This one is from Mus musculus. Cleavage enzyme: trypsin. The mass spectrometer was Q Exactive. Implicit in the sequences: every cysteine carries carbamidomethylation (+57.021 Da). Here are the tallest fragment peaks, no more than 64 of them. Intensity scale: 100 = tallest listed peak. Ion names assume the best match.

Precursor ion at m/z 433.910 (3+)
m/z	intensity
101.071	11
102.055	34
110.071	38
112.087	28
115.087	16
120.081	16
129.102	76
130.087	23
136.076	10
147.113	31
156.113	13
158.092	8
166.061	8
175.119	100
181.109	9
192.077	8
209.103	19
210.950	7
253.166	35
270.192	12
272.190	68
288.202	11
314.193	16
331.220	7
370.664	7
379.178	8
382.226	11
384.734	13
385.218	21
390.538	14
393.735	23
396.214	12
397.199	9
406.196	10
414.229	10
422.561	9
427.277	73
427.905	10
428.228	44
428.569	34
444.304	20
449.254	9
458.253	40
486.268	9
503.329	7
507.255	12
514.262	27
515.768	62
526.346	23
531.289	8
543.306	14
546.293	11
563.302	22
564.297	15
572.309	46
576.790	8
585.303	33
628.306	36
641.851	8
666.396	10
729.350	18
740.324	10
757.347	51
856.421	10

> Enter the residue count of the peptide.
Residue count: 10.

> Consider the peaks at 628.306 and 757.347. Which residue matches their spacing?
Subtraction gives 129.041, which matches the residue mass of glutamate (E) (129.043).

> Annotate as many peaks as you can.
y1 +R at 175.12, y2 +R at 331.22, y3 +L at 444.30, y4²⁺ +V at 272.19, y6²⁺ +NE at 393.74, y7²⁺ +E at 458.25, y8²⁺ +D at 515.77, y9³⁺ +R at 396.21, b2 +LR at 270.19, b3 +D at 385.22, b4 +E at 514.26, b5 +N at 628.31, b6 +E at 757.35, b6²⁺ at 379.18, b7 +V at 856.42, b9²⁺ +LR at 563.30, y1-NH3 at 158.09, y2-NH3 at 314.19, y3-NH3 at 427.28, y4-NH3 at 526.35, y7-H2O²⁺ at 449.25, y8-NH3²⁺ at 507.26, y9-NH3²⁺ at 585.30, b2-NH3 at 253.17, b6-NH3 at 740.32, b6-NH3²⁺ at 370.66, a4 at 486.27, a6 at 729.35, parent-H2O³⁺ at 427.91, Imm-E at 102.06, Imm-R-NH3 at 112.09

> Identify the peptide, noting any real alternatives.
LRDENEVLRR - very high